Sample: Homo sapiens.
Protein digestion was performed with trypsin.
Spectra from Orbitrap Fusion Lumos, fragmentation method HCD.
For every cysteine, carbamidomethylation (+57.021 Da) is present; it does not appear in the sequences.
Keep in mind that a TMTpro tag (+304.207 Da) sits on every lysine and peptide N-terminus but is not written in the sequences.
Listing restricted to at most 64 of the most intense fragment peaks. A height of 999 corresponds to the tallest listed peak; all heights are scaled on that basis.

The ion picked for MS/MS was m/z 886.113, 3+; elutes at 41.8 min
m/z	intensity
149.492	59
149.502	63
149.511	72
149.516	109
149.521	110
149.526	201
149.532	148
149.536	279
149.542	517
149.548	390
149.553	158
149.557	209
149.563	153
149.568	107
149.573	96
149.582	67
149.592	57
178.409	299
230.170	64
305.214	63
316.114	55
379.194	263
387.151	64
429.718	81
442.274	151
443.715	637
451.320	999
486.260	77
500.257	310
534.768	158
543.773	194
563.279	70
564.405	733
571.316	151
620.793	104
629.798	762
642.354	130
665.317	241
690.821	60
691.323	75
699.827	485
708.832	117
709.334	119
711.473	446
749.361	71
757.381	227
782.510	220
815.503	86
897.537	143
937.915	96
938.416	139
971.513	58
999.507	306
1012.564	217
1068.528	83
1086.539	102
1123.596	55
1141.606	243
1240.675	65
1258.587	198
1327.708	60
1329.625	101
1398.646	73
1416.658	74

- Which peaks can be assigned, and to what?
  305.214 [whole tag], 316.114 [EAD internal], 379.194 [b4++], 442.274 [b1], 443.715 [b5++], 451.320 [y1], 500.257 [b6++], 534.768 [b7-H2O++], 543.773 [b7++], 563.279 [b8-H2O++], 564.405 [y2], 571.316 [b2], 620.793 [b9-H2O++], 629.798 [b9++], 642.354 [b3], 665.317 [b10++], 699.827 [b11-H2O++], 708.832 [b11++], 709.334 [b11++ 13C], 711.473 [y3], 749.361 [b12-H2O++], 757.381 [b4], 782.510 [y4], 897.537 [y5], 937.915 [b15++], 938.416 [b15++ 13C], 971.513 [a6], 999.507 [b6], 1012.564 [y6], 1068.528 [b7-H2O], 1086.539 [b7], 1123.596 [y7-H2O], 1141.606 [y7], 1240.675 [y8], 1258.587 [b9], 1327.708 [y9], 1329.625 [b10], 1398.646 [b11-H2O], 1416.658 [b11]

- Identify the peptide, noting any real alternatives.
  HEADELSGDASVEDDAFIK
Certainty: very strong
Alternatives: none

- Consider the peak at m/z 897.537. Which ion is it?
  Peak at m/z 897.537, assigned y5: the last 5 residues (DAFIK), charge 1+.

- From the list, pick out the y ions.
  y1, y2, y3, y4, y5, y6, y7, y8 and y9.